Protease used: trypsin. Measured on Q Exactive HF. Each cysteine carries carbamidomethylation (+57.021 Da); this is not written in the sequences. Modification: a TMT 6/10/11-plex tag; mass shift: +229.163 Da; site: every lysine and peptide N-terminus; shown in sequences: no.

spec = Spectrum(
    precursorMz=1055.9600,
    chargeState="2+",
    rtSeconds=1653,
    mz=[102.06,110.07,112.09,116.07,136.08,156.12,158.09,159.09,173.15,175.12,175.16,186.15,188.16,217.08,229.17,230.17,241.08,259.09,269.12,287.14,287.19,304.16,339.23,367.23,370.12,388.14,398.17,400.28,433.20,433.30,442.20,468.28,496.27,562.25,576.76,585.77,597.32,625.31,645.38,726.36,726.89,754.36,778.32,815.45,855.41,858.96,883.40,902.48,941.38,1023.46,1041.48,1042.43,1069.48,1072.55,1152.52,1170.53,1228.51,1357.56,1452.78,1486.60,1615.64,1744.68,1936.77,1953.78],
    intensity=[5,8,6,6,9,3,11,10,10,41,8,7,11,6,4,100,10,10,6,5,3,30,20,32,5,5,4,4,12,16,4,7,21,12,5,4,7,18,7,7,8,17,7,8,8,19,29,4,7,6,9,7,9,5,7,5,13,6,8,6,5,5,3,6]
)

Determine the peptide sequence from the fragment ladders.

The precursor appears at m/z 1055.9600 with charge 2+; its neutral mass is 2109.905 Da.

y series from the C-terminal end, starting value H2O + H+ (19.018):
y1 175.12: +156.10 = R
y2 304.16: +129.04 = E
y3 433.20: +129.04 = E
y4 562.25: +129.05 = E
y6 778.32: +216.07 = a gap that fits D + T, or E + S (order open)
y7 941.38: +163.06 = Y
y8 1042.43: +101.05 = T
y9 1228.51: +186.08 = W
y10 1357.56: +129.05 = E
y11 1486.60: +129.04 = E
y12 1615.64: +129.04 = E
y13 1744.68: +129.04 = E
Subtracting the last y ion from MH+: 366.23 = H with the terminal +229.16

The b ladder begins at 1.007 (a proton) and is read from the N-terminus:
b1 367.23: +366.22 = H with the terminal +229.16
b2 496.27: +129.04 = E
b3 625.31: +129.04 = E
b4 754.36: +129.05 = E
b5 883.40: +129.04 = E
b6 1069.48: +186.08 = W
b7 1170.53: +101.05 = T

Partial sequence: HEEEEWTY[216.07]EEER.

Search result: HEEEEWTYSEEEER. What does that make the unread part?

The gap of 216.07 is SE, calculated 216.075.
Total: 2109.897 Da calculated, 2109.905 Da from the precursor.

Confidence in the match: secure
Fragment assignments:
  102.06 imm(E)
  110.07 imm(H)
  112.09 imm(R-NH3)
  136.08 imm(Y)
  158.09 y1-NH3+
  159.09 imm(W)
  175.12 y1+
  217.08 internal SE
  230.17 whole tag
  241.08 internal EE-H2O
  259.09 internal EE
  287.14 y2-NH3+
  304.16 y2+
  339.23 a1+
  367.23 b1+
  370.12 internal EEE-H2O
  388.14 internal EEE
  433.20 y3+
  468.28 a2+
  496.27 b2+
  562.25 y4+
  576.76 b7-H2O++
  585.77 b7++
  597.32 a3+
  625.31 b3+
  726.36 a4+
  754.36 b4+
  778.32 y6+
  855.41 a5+
  883.40 b5+
  941.38 y7+
  1041.48 a6+
  1042.43 y8+
  1069.48 b6+
  1152.52 b7-H2O+
  1170.53 b7+
  1228.51 y9+
  1357.56 y10+
  1486.60 y11+
  1615.64 y12+
  1744.68 y13+